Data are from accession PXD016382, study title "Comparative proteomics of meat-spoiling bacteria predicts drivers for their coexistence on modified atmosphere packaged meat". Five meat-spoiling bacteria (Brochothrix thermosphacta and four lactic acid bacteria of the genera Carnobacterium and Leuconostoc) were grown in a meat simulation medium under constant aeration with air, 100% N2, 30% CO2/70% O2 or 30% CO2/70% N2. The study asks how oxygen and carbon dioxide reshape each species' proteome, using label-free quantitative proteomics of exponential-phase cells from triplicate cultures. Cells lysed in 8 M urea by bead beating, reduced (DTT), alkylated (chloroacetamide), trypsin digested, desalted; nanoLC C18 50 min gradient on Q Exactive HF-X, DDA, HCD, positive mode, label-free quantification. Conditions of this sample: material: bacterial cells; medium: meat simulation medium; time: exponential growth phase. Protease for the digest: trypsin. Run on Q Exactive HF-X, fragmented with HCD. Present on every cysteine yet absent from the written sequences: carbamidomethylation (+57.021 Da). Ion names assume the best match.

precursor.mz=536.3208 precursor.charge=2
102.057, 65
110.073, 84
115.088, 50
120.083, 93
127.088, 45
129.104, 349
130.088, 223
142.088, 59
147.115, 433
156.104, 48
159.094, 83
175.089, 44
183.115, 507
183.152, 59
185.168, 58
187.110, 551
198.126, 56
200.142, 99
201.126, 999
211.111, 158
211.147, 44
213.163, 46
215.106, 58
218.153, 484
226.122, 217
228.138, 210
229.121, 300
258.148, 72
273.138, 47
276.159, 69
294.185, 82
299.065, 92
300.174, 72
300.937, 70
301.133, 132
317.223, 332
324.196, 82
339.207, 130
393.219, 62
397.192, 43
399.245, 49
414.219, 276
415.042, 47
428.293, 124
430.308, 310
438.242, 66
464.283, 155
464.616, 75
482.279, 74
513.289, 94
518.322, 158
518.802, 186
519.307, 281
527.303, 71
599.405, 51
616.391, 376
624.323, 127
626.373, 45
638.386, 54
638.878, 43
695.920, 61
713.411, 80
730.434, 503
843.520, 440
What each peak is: 147.12 -> y1, 218.15 -> y2, 317.22 -> y3, 430.31 -> y4, 616.39 -> y5, 730.43 -> y6, 843.52 -> y7, 229.12 -> b2, 129.10 -> y1-H2O, 130.09 -> y1-NH3, 200.14 -> y2-H2O, 713.41 -> y6-NH3, 211.11 -> b2-H2O, 324.20 -> b3-H2O, 438.24 -> b4-H2O, 624.32 -> b5-H2O, 102.06 -> a1, 201.13 -> a2, 185.17 -> int. VL-CO, 213.16 -> int. VL, 228.14 -> int. LN, 273.14 -> int. NW-CO, 300.17 -> int. WL, 301.13 -> int. NW, 399.25 -> int. WLV, 414.22 -> int. LNW, 513.29 -> int. VLNW, 527.30 -> int. LNWL, 159.09 -> immonium W
Sequences that fit:
- EVLNWLVAK [very high, 99%]
Mods: none
Elemental formula: C51H82N12O13
Monoisotopic mass: 1070.6124 Da
Error: +13.6 ppm
Explained intensity: 63%
Backbone bonds with an ion: 7 of 8
Residues the ladder does not order: E1-V2